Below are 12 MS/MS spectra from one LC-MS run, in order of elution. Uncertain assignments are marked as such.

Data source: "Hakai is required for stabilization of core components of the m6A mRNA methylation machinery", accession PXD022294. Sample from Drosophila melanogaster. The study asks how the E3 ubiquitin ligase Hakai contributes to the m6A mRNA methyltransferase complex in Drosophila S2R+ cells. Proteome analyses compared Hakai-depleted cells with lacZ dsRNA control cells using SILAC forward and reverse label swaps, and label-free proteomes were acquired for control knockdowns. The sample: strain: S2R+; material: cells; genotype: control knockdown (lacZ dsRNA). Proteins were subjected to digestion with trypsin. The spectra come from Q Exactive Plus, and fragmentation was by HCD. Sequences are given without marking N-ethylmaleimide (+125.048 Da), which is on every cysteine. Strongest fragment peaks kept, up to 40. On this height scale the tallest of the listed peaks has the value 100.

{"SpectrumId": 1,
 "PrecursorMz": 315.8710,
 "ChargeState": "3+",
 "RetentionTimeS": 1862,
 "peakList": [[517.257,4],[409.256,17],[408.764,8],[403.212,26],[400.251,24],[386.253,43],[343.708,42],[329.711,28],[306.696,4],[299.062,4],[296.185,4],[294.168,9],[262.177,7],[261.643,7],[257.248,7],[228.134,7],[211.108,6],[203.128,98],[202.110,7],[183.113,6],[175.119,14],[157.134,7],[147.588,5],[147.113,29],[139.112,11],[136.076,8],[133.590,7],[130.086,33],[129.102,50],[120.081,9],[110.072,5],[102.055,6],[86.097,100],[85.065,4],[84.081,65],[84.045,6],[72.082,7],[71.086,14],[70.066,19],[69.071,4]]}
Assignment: RRPLYIK
Conf.: tentative
Competing matches: none found
Observed mass: 944.591 Da
Marked peaks: 147.113 -> y1; 262.177 -> b4²⁺; 343.708 -> b5²⁺; 400.251 -> b6²⁺; 129.102 -> y1-H2O; 130.086 -> y1-NH3; 296.185 -> b2-NH3; 70.066 -> Imm-P; 84.081 -> Imm-K-NH3; 86.097 -> Imm-L/I; 136.076 -> Imm-Y

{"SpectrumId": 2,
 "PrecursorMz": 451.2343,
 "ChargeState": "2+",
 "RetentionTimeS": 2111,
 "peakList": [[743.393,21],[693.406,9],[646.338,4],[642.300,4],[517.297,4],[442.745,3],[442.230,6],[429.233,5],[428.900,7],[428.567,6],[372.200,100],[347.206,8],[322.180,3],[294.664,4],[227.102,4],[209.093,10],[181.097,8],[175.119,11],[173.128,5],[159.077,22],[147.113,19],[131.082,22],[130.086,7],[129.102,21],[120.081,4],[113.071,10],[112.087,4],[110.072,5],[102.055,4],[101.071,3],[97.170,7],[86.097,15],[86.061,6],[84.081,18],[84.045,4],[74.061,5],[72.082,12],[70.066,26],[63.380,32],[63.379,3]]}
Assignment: GTPEEQLK
Conf.: fair
Competing matches: none found
Observed mass: 900.454 Da
Marked peaks: 147.113 -> y1; 517.297 -> y4; 646.338 -> y5; 743.393 -> y6; 372.200 -> y6²⁺; 159.077 -> b2; 129.102 -> y1-H2O; 130.086 -> y1-NH3; 131.082 -> a2; 442.230 -> precursor-H2O²⁺; 209.093 -> int(PE-H2O); 227.102 -> int(PE); 70.066 -> Imm-P; 74.061 -> Imm-T; 84.045 -> Imm-E-H2O; 84.081 -> Imm-K-NH3; 86.097 -> Imm-L/I; 101.071 -> Imm-Q; 102.055 -> Imm-E

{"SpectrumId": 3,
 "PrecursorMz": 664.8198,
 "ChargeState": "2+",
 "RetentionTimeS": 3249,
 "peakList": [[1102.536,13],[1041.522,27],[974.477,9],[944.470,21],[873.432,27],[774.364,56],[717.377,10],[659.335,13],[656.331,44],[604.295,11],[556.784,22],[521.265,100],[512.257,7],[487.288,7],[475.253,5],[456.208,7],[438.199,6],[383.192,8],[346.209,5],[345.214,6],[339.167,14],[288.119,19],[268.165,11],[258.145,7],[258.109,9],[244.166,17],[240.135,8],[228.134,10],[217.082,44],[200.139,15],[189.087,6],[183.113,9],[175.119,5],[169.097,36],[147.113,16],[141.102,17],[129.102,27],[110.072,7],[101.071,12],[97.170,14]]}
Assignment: SEATSPEQPASPK
Conf.: speculative
Competing matches: none found
Observed mass: 1327.625 Da
Marked peaks: 147.113 -> y1; 244.166 -> y2; 1041.522 -> y10; 521.265 -> y10²⁺; 556.784 -> y11²⁺; 217.082 -> b2; 288.119 -> b3; 129.102 -> y1-H2O; 512.257 -> y10-H2O²⁺; 189.087 -> a2; 101.071 -> Imm-Q

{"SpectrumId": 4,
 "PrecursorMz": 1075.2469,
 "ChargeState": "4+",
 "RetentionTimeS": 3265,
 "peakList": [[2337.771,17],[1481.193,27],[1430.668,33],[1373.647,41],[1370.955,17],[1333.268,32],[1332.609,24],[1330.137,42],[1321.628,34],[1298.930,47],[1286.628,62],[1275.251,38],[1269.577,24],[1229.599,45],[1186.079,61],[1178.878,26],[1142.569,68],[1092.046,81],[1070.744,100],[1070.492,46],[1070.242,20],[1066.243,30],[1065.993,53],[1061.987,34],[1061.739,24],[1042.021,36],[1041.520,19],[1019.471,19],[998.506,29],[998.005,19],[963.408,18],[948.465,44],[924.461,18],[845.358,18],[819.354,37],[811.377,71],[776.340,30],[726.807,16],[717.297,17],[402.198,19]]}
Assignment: unidentified
Observed mass: 4296.958 Da

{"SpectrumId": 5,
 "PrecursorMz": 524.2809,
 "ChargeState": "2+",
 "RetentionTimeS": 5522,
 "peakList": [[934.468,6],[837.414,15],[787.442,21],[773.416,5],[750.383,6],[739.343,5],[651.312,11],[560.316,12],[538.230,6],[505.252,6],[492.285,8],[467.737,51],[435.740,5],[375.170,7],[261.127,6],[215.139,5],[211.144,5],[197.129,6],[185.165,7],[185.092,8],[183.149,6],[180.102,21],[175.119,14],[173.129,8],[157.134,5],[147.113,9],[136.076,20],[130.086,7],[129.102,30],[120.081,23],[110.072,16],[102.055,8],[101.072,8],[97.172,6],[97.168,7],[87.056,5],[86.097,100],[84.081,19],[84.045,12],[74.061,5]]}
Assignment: IPSVLEM[+15.9949]SR
Conf.: good
Competing matches: none found
Theoretical neutral mass: 1046.5430 Da | Explained intensity: 49% | Observed mass: 1046.547 Da
Marked peaks: 175.119 -> y1; 538.230 -> y4; 651.312 -> y5; 750.383 -> y6; 837.414 -> y7; 934.468 -> y8; 467.737 -> y8²⁺; 211.144 -> b2; 773.416 -> y7-CH4SO; 435.740 -> y8-CH4SO²⁺; 183.149 -> a2; 185.092 -> int(PS); 84.045 -> Imm-E-H2O; 86.097 -> Imm-L/I; 102.055 -> Imm-E

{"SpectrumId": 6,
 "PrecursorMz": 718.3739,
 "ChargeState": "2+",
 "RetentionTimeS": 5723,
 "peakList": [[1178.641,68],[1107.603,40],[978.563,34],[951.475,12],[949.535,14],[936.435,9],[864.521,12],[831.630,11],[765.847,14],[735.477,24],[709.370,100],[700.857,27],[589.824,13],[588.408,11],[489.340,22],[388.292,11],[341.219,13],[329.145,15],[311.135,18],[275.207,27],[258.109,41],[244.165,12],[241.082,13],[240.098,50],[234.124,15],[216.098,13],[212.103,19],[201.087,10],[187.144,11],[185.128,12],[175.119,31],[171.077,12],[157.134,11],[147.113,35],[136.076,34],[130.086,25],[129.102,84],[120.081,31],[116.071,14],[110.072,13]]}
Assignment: not identified
Observed mass: 1434.733 Da

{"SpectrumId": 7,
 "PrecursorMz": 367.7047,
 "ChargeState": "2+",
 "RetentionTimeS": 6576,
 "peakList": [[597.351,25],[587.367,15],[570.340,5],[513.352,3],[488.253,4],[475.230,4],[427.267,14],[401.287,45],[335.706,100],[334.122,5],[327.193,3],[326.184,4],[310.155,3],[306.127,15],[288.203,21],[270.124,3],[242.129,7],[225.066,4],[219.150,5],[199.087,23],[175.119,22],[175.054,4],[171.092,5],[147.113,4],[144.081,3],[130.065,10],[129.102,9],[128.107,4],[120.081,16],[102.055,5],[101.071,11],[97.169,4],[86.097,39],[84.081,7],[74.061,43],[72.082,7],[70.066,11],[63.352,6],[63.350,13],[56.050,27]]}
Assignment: no peptide assigned
Observed mass: 733.395 Da

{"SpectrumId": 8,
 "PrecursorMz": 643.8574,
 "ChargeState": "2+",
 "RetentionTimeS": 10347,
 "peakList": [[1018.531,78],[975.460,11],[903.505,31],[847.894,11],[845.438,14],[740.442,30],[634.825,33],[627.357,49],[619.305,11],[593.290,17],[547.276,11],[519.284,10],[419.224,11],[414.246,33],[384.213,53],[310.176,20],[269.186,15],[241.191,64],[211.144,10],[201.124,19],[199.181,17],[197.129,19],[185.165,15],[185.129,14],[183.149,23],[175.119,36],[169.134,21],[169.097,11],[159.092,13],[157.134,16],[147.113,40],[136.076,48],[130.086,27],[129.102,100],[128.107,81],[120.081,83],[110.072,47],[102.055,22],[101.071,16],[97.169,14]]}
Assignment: unknown
Observed mass: 1285.700 Da

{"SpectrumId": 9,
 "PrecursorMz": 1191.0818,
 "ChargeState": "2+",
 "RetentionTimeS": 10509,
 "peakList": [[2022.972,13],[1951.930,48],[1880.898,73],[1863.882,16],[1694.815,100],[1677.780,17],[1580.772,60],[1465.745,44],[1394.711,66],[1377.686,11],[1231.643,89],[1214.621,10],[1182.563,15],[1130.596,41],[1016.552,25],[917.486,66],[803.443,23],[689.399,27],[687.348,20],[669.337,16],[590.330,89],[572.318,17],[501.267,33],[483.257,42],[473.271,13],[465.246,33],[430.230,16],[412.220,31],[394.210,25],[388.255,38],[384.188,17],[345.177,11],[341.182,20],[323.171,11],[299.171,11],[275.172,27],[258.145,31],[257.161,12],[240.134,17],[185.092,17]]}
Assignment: no confident match
Observed mass: 2380.149 Da

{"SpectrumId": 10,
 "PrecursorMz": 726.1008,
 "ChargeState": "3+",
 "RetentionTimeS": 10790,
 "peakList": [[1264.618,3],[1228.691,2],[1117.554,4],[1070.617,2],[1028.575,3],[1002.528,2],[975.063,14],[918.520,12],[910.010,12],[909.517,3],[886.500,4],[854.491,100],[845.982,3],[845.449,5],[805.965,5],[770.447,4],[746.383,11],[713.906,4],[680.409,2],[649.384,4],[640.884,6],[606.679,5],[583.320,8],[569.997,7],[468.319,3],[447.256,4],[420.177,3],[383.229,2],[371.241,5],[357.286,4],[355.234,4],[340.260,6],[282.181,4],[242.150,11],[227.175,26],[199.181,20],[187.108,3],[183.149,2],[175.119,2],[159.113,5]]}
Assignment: no confident match
Observed mass: 2175.281 Da

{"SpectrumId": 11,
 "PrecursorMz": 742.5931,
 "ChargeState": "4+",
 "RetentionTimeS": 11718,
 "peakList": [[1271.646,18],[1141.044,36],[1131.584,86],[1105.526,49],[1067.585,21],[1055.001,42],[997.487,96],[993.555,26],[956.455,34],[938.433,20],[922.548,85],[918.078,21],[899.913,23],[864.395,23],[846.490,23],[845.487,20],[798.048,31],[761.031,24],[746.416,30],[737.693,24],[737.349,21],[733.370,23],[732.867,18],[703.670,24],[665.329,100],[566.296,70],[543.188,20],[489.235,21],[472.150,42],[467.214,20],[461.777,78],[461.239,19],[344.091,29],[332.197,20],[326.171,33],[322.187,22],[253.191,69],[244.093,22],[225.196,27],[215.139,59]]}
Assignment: unidentified
Observed mass: 2966.343 Da

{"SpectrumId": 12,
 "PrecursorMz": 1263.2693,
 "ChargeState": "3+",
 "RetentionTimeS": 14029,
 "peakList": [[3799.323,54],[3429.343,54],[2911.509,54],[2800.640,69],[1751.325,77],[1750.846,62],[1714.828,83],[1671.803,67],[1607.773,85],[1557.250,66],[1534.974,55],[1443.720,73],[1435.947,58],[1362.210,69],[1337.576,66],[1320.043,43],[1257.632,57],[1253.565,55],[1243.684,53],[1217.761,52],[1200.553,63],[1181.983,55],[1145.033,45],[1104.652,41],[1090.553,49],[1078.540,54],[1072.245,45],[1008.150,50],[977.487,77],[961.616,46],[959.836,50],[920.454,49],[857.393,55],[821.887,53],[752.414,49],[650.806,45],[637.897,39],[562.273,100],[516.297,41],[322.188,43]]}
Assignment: no confident match
Observed mass: 3786.786 Da